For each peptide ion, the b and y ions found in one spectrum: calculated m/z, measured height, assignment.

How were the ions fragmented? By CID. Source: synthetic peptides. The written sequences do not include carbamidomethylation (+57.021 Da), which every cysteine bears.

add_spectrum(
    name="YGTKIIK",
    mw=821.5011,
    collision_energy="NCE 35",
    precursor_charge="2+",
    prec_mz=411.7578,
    m_z=np.array([147.113,221.092,260.197,301.715,322.140,330.226,338.705,373.281,450.235,501.376,563.319,602.424,659.445,676.403]),
    i=np.array([446,231,169,108,77,200,15,154,92,185,277,492,923,1000]),
    ann=["y1","b2","y2","y5 2+","b3","y6 2+","b6 2+","y3","b4","y4","b5","y5","y6","b6"]
)

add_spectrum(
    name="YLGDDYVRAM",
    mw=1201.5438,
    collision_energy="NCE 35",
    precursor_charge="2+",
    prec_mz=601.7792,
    m_z=np.array([221.095,277.155,334.176,377.197,377.681,449.203,463.705,476.265,491.735,520.247,527.254,564.230,639.328,727.293,754.355,826.362,869.382,926.404,982.463,1039.488,1053.500]),
    i=np.array([20,210,30,200,20,80,20,130,30,80,80,70,120,40,120,70,60,1000,50,40,30]),
    ann=["y2","b2","b3","y3","y6 2+","b4","y8 2+","y4","b8 2+","y9 2+","b9 2+","b5","y5","b6","y6","b7","y7","y8","b8","y9","b9"]
)

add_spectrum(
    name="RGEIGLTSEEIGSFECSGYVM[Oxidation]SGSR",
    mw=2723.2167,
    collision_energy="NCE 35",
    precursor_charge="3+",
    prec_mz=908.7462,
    m_z=np.array([262.151,277.124,319.172,343.172,364.208,406.204,407.725,408.189,436.700,456.257,472.246,480.216,513.278,536.767,553.240,560.232,593.309,621.820,624.753,626.362,652.308,665.336,698.287,727.410,738.870,741.803,770.314,803.391,814.442,815.372,826.856,872.393,883.407,891.377,926.923,943.484,955.433,959.425,999.414,1036.965,1049.938,1072.527,1086.499,1106.480,1119.456,1134.991,1160.017,1185.611,1191.533,1203.533,1232.044,1242.632,1248.498,1275.560,1284.565,1329.664,1395.567,1476.733,1482.599,1539.620,1605.776,1652.704]),
    i=np.array([10,10,70,30,10,280,60,20,10,70,30,20,40,130,630,200,130,70,70,230,720,130,140,160,80,190,320,500,100,500,200,1000,540,450,100,190,260,490,90,840,70,430,930,60,540,90,560,440,70,230,140,180,450,180,10,160,80,100,60,110,80,10]),
    ann=["y2","y5 2+","y3","b3","b7 2+","y4","b8 2+","y7 2+","y8 2+","b4","b9 2+","y9 2+","b5","b10 2+","y5","y10 2+","b11 2+","b12 2+","y11 2+","b6","y6","b13 2+","y12 2+","b7","b14 2+","y13 2+","y14 2+","b15 2+","b8","y7","y15 2+","y8","b16 2+","y16 2+","b17 2+","b9","b18 2+","y9","y18 2+","b19 2+","y19 2+","b10","b20 2+","y20 2+","y10","y21 2+","b21 2+","b11","y22 2+","b22 2+","b23 2+","b12","y11","b24 2+","y24 2+","b13","y12","b14","y13","y14","b15","y15"]
)

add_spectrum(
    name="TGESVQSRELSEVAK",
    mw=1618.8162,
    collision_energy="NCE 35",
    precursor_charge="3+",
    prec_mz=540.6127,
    m_z=np.array([159.076,288.119,375.151,423.209,446.261,466.264,474.219,487.731,509.780,533.293,573.809,623.344,646.377,666.859,731.381,759.892,775.420]),
    i=np.array([40,60,20,20,10,20,20,40,130,50,180,240,30,1000,880,200,30]),
    ann=["b2","b3","b4","b8 2+","y4","y8 2+","b5","b9 2+","y9 2+","y5","y10 2+","y11 2+","y6","y12 2+","y13 2+","y14 2+","y7"]
)

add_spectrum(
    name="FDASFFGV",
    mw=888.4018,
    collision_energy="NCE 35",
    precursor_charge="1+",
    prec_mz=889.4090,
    m_z=np.array([322.176,334.140,421.172,469.245,568.240,715.309,772.330]),
    i=np.array([20,60,60,120,520,1000,420]),
    ann=["y3","b3","b4","y4","b5","b6","b7"]
)

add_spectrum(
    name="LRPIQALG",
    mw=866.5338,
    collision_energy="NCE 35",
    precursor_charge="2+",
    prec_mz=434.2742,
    m_z=np.array([189.123,260.160,270.192,340.216,388.219,396.758,480.329,598.356,608.388,679.425]),
    i=np.array([40,20,40,160,40,1000,10,50,40,210]),
    ann=["y2","y3","b2","b6 2+","y4","b7 2+","b4","y6","b5","b6"]
)

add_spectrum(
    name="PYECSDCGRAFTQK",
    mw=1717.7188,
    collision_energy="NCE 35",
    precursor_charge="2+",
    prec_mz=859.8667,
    m_z=np.array([261.123,275.171,376.219,390.166,484.243,523.287,541.756,550.197,563.208,585.272,594.325,598.727,637.229,665.287,672.261,722.785,729.809,750.426,752.256,786.814,807.447,811.340,912.286,967.478,969.308,1082.505,1125.409,1169.537,1196.446,1329.567,1343.514,1444.562,1458.610,1572.621,1621.673]),
    i=np.array([64,32,128,181,43,106,21,106,43,11,74,32,21,223,85,53,394,64,755,362,170,340,21,1000,160,160,170,223,128,234,298,117,85,43,11]),
    ann=["b2","y2","y3","b3","y8 2+","y4","y9 2+","b4","b9 2+","y10 2+","y5","b10 2+","b5","y11 2+","b11 2+","b12 2+","y12 2+","y6","b6","b13 2+","y7","y13 2+","b7","y8","b8","y9","b9","y10","b10","y11","b11","b12","y12","b13","y13"]
)

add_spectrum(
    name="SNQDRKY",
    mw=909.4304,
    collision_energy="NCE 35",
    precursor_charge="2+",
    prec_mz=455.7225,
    m_z=np.array([182.081,202.082,310.176,330.141,355.185,365.186,412.206,445.168,466.277,581.304,601.269,709.363,729.364]),
    i=np.array([900,250,150,100,425,700,550,525,1000,325,300,375,425]),
    ann=["y1","b2","y2","b3","y5 2+","b6 2+","y6 2+","b4","y3","y4","b5","y5","b6"]
)

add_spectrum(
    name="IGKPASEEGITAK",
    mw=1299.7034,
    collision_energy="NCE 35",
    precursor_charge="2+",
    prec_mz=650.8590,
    m_z=np.array([299.208,319.198,467.298,489.303,501.759,554.330,565.806,594.317,618.346,683.372,747.388,812.415,834.420,905.457,982.520,1002.510,1083.568,1154.605]),
    i=np.array([50,20,20,30,30,20,230,100,40,20,30,30,60,30,30,1000,20,30]),
    ann=["b3","y3","b5","y5","y10 2+","b6","y11 2+","y12 2+","y6","b7","y7","b8","y8","y9","b10","y10","b11","b12"]
)

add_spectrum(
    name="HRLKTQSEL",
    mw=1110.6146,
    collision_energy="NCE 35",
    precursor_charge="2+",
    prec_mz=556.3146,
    m_z=np.array([294.167,318.701,348.177,382.730,407.251,426.246,476.235,490.767,535.346,577.283,636.394,705.378,764.453,818.462,851.485,974.563]),
    i=np.array([120,20,30,80,60,70,110,1000,280,50,20,40,90,60,20,20]),
    ann=["b2","b5 2+","y3","b6 2+","b3","b7 2+","y4","b8 2+","b4","y5","b5","y6","b6","y7","b7","y8"]
)

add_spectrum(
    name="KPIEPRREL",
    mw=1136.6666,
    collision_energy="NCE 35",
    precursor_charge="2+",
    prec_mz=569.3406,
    m_z=np.array([226.155,335.703,339.239,400.225,417.246,439.272,456.767,468.282,503.793,505.293,670.399,721.436,799.442,912.526]),
    i=np.array([174,174,43,174,174,739,217,478,826,522,1000,130,130,87]),
    ann=["b2","y5 2+","b3","y6 2+","y3","b7 2+","y7 2+","b4","b8 2+","y8 2+","y5","b6","y6","y7"]
)